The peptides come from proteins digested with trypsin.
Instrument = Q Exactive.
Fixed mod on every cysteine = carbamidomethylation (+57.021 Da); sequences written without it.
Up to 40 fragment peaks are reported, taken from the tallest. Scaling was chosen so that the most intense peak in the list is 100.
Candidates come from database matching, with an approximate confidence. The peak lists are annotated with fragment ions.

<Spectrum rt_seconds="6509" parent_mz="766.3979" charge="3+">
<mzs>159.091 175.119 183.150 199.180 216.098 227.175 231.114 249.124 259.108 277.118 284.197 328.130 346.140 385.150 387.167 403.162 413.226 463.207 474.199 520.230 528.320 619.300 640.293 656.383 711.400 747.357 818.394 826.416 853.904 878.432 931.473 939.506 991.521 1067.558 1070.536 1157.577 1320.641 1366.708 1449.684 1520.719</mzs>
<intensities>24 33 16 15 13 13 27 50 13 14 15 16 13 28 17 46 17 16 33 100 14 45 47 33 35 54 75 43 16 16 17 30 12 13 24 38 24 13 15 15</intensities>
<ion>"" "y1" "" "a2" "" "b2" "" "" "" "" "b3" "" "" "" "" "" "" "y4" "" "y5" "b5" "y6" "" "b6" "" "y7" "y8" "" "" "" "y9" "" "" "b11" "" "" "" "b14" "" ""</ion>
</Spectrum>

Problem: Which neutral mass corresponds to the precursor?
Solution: 2296.172 Da [(m/z − 1.00728) × 3].

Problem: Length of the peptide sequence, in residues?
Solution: 23 residues.

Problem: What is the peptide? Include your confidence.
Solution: LIGMIQPAEGGLDALAQVGCAGR 0.99
Probably mixed in: EFSGAVWAEYSMLDGQLTHR/3 at m/z 766.36, with 277.118 = b2 | 413.226 = y3 | 826.416 = y7 | 939.506 = y8 | 1070.536 = y9 | 1157.577 = y10 | 1320.641 = y11 | 1449.684 = y12 | 1520.719 = y13